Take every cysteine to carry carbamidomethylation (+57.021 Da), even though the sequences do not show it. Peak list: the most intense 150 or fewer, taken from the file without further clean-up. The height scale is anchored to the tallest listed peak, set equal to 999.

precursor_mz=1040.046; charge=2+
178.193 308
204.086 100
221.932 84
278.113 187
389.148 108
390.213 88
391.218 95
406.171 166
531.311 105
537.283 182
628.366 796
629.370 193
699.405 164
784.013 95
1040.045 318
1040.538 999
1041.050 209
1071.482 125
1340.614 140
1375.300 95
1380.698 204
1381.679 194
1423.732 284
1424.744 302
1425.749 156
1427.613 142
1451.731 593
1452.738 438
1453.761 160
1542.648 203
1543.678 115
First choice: SLRPEMENNPVLAPPSLSK
P(correct): 60%
Not ruled out: anything else, 40%
Peak annotations:
mz,ion
628.366,y6
1451.731,b13
1452.738,b13+i
1040.045,precursor^2
1424.744,a13+i
1423.732,a13
1380.698,b12
629.370,y6+i
699.405,y7
1425.749,a13+2i
1071.482,b9
531.311,y5

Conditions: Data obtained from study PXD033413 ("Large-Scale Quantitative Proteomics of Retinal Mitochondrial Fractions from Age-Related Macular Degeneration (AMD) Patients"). The biological source of the sample is Homo sapiens. Recorded for this sample: material: retinal pigment epithelium, organelle-enriched fraction; clinical group: early AMD (Minnesota Grading System stage 2). Proteolysis was carried out with trypsin. Source instrument: Orbitrap Fusion Lumos.